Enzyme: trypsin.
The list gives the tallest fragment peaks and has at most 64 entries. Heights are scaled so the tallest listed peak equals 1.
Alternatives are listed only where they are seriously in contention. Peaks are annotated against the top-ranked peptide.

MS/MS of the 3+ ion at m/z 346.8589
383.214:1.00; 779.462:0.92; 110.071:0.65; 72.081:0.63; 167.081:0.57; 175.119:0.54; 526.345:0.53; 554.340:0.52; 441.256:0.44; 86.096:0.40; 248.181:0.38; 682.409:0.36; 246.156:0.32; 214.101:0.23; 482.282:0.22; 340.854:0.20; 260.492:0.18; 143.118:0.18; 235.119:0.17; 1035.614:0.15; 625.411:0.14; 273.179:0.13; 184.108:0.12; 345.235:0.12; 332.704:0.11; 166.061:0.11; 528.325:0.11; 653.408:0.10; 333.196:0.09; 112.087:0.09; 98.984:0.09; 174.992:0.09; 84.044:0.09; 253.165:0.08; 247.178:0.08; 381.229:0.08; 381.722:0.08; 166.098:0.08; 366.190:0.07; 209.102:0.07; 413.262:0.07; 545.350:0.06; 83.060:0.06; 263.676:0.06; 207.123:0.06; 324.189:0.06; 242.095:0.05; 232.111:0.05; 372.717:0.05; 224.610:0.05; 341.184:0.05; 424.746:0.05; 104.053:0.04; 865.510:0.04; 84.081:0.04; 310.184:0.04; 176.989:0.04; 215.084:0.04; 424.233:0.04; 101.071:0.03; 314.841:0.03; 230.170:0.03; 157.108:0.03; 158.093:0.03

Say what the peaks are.
175.119 y1 | 545.350 y4 | 273.179 y4^2 | 682.409 y5 | 779.462 y6 | 260.492 y6^3 | 157.108 y1-H2O | 158.093 y1-NH3 | 528.325 y4-NH3 | 332.704 y5-H2O^2 | 333.196 y5-NH3^2 | 381.229 y6-H2O^2 | 381.722 y6-NH3^2 | 242.095 b2-H2O | 101.071 a1 | 232.111 a2 | 340.854 precursor-H2O^3 | 341.184 precursor-NH3^3 | 84.044 immonium Q-NH3 | 86.096 immonium L/I | 104.053 immonium M | 110.071 immonium H | 112.087 immonium R-NH3

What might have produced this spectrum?
QMPHTLRR, almost certain